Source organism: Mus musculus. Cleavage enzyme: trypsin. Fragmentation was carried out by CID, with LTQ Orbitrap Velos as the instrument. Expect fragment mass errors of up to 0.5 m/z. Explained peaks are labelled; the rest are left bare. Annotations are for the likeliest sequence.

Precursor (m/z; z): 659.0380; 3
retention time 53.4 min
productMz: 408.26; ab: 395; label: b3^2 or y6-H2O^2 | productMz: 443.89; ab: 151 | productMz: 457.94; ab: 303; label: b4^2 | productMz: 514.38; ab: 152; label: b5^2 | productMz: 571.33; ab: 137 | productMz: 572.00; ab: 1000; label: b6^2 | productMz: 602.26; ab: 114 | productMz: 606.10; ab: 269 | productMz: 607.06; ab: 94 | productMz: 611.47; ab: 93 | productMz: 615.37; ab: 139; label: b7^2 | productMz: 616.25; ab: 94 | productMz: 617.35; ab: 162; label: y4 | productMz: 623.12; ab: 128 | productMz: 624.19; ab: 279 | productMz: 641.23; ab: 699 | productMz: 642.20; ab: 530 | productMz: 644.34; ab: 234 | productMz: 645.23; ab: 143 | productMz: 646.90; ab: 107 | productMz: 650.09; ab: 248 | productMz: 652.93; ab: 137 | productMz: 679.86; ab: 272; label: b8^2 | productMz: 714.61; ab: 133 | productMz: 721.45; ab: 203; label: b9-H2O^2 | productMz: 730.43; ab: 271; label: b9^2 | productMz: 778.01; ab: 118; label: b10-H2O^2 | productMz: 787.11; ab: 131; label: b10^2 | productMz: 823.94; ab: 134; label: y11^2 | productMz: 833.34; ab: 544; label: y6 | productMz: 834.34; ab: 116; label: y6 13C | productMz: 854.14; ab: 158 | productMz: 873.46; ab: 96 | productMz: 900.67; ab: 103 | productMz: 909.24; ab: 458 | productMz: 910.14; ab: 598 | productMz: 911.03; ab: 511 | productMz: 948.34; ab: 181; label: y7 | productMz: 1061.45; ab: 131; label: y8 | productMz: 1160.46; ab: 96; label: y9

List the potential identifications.
(+229.16)-VK(+229.16)EVLDSETLC(+125.05)R (confidence 99%)

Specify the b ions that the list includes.
b4, b5, b6, b7, b8, b9 and b10.

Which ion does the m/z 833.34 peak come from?
Assignment for m/z 833.34: y6, i.e. the last 6 residues (SETLCR), charge 1+.

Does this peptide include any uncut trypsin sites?
1 (after K2).